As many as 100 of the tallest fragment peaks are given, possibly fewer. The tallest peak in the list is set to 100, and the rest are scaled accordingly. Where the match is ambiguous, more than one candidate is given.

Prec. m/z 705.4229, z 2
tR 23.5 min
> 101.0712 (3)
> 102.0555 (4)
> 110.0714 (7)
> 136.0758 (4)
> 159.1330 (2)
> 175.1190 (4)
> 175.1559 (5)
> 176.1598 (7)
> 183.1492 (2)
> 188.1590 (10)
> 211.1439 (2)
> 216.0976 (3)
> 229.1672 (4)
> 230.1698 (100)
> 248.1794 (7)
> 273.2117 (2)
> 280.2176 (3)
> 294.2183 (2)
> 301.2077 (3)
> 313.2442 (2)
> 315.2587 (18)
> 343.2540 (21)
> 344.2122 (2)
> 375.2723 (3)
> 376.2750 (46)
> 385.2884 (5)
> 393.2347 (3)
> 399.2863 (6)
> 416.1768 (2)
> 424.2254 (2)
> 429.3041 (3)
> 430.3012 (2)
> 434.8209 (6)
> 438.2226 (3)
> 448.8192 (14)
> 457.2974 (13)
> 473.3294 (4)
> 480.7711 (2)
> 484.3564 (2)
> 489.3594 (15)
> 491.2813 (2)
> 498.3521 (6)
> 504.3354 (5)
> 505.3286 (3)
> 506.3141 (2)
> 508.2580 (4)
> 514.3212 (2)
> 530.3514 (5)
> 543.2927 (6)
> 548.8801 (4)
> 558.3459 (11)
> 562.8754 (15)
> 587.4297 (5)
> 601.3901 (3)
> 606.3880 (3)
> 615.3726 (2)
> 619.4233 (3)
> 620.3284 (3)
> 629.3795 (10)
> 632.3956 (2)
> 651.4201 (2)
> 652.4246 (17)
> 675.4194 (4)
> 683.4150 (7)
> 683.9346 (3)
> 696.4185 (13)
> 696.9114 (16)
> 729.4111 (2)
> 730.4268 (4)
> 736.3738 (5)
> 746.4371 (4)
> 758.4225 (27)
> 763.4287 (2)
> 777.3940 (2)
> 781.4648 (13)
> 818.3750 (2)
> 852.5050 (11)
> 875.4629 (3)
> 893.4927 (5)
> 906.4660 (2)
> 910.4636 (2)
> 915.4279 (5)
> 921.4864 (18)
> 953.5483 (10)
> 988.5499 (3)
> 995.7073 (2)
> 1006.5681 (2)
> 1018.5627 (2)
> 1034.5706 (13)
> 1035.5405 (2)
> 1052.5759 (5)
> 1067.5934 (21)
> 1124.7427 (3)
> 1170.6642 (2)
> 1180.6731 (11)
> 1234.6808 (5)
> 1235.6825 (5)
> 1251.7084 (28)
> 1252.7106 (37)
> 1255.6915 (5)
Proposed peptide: (+229.16)-LNTAEYLK(+229.16) [firm]
Chemical formula: C59[13C]8H110N12[15N]2O18 | Error: -1.4 ppm | Backbone bonds with an ion: 7 of 7 | From protein: Kinetochore associated 1 (KNTC1, A0A8V1A857) | Location: 1770-1777 | Residues the ladder does not order: none
Matched peaks:
  376.2750 y1
  489.3594 y2
  652.4246 y3
  781.4648 y4
  852.5050 y5
  953.5483 y6
  1067.5934 y7
  343.2540 b1
  457.2974 b2
  558.3459 b3
  629.3795 b4
  758.4225 b5
  921.4864 b6
  1034.5706 b7
  315.2587 a1
  429.3041 a2
  530.3514 a3
  601.3901 a4
  730.4268 a5
  893.4927 a6
  696.4185 p-H2O(2+)
  696.9114 p-NH3(2+)
  416.1768 internal NTAE
  102.0555 immonium E
  136.0758 immonium Y
  230.1698 tag ion

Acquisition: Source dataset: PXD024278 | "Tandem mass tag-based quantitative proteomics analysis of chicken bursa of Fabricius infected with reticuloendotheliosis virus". Sample source (organism): Gallus gallus. Proteins were cut into peptides with trypsin. MS/MS on Q Exactive Plus, fragmentation by HCD.